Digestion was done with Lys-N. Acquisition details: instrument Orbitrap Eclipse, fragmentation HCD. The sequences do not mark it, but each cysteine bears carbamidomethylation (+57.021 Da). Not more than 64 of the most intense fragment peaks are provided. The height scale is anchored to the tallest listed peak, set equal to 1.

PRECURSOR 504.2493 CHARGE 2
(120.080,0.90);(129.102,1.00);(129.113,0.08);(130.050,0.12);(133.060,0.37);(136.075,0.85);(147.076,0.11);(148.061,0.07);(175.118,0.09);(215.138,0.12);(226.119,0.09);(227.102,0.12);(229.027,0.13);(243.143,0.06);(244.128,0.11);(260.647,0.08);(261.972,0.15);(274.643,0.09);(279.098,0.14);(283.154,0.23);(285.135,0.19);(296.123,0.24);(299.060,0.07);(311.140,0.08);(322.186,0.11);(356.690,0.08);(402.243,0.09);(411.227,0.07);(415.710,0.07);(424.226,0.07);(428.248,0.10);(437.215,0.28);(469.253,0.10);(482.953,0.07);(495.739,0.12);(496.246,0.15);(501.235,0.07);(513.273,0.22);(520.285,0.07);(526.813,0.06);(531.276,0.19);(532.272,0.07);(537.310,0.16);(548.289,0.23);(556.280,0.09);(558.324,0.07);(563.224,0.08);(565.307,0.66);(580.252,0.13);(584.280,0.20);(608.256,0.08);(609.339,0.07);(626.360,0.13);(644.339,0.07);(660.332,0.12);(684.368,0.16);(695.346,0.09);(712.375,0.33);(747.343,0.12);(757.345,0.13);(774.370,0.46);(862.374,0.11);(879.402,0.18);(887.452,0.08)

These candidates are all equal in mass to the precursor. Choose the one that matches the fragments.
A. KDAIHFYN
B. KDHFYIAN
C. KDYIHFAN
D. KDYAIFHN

Choose A, KDAIHFYN. How many b and y ions does each candidate match? 10 for A, 3 for B, 5 for C and 3 for D.

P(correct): 99%
Peak assignments: y1 = 133.06, y2 = 296.12, y4 = 580.25, y7 = 879.40, b2 = 244.13, b4 = 428.25, b5 = 565.31, b5^2+ = 283.15, b6 = 712.38, b6^2+ = 356.69, y2-NH3 = 279.10, y4-NH3 = 563.22, y6-NH3 = 747.34, y7-NH3 = 862.37, b2-H2O = 226.12, b2-NH3 = 227.10, b5-NH3^2+ = 274.64, b6-NH3 = 695.35, a5 = 537.31, p-NH3^2+ = 495.74, internal HF = 285.14, internal FY = 311.14, internal AIH = 322.19, internal DAIH = 437.22, internal AIHF = 469.25, Imm-F = 120.08, Imm-Y = 136.08
Further peaks fit a co-eluting peptide: KQQQLLNEENLR [z=3] - y1 = 175.12, y3 = 402.24, b4 = 513.27, b5 = 626.36, y5 = 660.33, y6 = 774.37, y7 = 887.45